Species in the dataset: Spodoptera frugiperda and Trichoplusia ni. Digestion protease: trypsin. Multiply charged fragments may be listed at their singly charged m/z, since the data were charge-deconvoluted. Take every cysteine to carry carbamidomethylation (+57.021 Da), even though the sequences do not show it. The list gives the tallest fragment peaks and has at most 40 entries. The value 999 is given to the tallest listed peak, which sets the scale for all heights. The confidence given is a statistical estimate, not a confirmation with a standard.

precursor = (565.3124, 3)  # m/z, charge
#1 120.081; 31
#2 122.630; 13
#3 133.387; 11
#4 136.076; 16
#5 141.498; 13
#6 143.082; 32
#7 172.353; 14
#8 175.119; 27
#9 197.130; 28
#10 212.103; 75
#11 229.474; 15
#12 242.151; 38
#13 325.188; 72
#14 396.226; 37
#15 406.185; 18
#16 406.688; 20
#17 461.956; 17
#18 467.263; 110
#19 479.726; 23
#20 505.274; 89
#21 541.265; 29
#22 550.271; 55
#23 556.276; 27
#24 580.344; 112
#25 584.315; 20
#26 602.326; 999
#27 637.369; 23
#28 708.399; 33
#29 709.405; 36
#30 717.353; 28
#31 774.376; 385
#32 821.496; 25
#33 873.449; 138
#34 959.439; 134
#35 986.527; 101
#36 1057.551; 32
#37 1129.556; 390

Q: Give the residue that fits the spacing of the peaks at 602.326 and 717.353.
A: Gap 115.027: aspartate (D), residue mass 115.027.

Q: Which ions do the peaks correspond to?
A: [(175.12, "y1 +R"), (505.27, "y5"), (602.33, "y6 +P"), (717.35, "y7 +D"), (774.38, "y8 +G"), (873.45, "y9 +V"), (986.53, "y10 +L"), (143.08, "b2 +AA"), (242.15, "b3 +V"), (637.37, "b7"), (708.40, "b8 +A"), (821.50, "b9 +L"), (584.32, "y6-H2O"), (197.13, "int VP"), (212.10, "int PN"), (325.19, "int PNL"), (396.23, "int PNLA"), (467.26, "int PNLAA"), (580.34, "int PNLAAL")]

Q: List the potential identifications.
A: AAVPNLAALVGDPSSGVR [99%]

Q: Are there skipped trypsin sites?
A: Count: 0.

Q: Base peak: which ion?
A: m/z 602.326 corresponds to y6, i.e. the last 6 residues (PSSGVR), charge 1+.